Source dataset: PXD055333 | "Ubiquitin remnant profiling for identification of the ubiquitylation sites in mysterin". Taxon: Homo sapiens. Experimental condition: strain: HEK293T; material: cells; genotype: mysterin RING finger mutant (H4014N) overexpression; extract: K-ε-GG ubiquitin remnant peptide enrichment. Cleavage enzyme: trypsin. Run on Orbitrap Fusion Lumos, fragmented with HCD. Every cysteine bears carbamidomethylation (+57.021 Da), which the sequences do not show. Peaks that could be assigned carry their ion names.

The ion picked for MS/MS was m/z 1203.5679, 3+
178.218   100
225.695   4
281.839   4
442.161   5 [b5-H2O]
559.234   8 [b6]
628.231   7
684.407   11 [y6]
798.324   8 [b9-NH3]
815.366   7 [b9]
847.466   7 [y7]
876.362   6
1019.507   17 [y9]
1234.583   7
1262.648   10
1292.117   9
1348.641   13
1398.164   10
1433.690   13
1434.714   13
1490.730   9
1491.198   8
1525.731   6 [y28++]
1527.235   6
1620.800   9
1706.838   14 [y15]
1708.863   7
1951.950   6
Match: AEGSDVANAVLDGADCIMLSGETAK[+114.0429]GDYPLEAVR
Probability: 60%
Lower-ranked matches: something unlisted 40%
Neutral mass: 3607.682 Da